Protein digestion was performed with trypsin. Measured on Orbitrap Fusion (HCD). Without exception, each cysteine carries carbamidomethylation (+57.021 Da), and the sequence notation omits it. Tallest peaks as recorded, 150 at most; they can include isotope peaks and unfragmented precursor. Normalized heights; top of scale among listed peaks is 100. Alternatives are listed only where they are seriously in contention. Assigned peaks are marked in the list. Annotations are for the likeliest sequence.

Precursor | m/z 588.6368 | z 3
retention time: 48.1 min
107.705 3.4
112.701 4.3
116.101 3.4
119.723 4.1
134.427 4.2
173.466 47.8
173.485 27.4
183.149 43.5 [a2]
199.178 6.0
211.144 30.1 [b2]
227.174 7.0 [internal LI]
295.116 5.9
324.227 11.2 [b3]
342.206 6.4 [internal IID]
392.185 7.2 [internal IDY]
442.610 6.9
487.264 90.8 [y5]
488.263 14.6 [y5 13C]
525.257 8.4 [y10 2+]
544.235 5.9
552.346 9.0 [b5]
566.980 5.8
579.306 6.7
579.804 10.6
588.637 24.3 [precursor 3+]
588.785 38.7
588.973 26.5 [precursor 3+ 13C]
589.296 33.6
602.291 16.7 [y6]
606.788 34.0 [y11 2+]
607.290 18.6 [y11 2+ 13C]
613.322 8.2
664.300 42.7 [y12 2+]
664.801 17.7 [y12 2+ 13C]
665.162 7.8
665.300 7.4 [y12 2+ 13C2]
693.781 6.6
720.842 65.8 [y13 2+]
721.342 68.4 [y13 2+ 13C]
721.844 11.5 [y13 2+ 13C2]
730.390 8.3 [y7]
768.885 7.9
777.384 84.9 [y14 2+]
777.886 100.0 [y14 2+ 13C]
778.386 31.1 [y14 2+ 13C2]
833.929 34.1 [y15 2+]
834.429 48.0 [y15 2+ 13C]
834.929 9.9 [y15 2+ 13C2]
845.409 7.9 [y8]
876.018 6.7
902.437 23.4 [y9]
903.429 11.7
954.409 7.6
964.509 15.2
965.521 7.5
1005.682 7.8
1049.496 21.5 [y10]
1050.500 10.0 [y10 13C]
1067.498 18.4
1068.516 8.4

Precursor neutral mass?
First m/z − 1.00728, then × 3: 1762.889 Da.

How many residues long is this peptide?
It contains 16 residues.

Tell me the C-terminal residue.
R (arginine).

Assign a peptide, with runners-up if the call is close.
PLIIDYFGDKDPASGR
Certainty: near certain, 99%

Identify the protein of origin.
NADH-cytochrome b5 reductase (SJAG_02395, B6K2C7), residues 285 to 300.

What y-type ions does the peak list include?
y5, y6, y7, y8, y9, y10, y11, y12, y13, y14 and y15.

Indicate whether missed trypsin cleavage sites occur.
Total missed: 1 (after K10).